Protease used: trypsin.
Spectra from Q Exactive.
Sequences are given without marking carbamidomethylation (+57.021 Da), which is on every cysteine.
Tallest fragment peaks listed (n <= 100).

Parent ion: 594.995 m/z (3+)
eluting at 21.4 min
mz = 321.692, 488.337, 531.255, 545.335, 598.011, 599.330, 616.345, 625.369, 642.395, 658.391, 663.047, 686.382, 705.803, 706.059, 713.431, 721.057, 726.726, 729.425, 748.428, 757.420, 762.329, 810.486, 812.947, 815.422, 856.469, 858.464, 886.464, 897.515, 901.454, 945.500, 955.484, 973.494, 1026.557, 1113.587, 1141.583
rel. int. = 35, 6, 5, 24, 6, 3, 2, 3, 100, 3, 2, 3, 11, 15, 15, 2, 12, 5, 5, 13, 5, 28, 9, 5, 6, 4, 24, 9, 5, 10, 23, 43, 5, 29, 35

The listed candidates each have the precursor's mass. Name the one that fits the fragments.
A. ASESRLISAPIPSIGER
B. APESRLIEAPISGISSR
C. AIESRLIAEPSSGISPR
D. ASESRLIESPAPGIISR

Option D. Per candidate, the matched b and y ions number 6 for A, 1 for B, 3 for C and 14 for D.

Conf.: very high
Ions assigned:
545.335,y5
642.395,y6
713.431,y7
810.486,y8
897.515,y9
1026.557,y10
748.428,y14++
812.947,y15++
856.469,y16++
531.255,b5
757.420,b7
886.464,b8
973.494,b9
1141.583,b11
625.369,y6-NH3
955.484,b9-H2O
729.425,a7
858.464,a8
945.500,a9
1113.587,a11